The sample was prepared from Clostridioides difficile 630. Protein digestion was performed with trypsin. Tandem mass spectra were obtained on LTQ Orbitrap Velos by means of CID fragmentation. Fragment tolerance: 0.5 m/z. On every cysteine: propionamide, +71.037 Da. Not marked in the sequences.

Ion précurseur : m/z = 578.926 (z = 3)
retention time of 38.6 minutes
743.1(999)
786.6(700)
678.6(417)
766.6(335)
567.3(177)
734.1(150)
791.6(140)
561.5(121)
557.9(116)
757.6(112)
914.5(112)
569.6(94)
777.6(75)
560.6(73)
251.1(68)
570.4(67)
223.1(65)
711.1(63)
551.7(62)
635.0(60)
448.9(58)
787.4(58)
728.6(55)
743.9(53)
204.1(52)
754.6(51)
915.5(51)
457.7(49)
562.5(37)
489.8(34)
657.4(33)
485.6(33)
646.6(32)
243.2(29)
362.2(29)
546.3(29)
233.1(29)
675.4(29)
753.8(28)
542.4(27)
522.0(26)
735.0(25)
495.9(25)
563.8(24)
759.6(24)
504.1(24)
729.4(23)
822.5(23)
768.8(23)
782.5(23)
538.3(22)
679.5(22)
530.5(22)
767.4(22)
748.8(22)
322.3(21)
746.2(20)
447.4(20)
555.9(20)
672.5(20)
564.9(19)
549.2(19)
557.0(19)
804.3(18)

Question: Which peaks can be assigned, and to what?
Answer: 204.1 [y2]; 675.4 [y6]; 822.5 [y7]; 561.5 [y10++]; 635.0 [y11++]; 678.6 [y12++]; 743.1 [y13++]; 786.6 [y14++]; 251.1 [b2]; 766.6 [b13++]; 657.4 [y6-H2O]; 734.1 [y13-H2O++]; 233.1 [b2-H2O]; 223.1 [a2]

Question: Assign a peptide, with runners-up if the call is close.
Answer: YSESM[+15.9949]NANFIDKDGK
Probability correct: 99%
Lower-ranked matches: n/a

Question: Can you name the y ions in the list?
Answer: y2, y6, y7, y10, y11, y12, y13 and y14.

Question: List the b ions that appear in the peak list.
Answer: b2 and b13.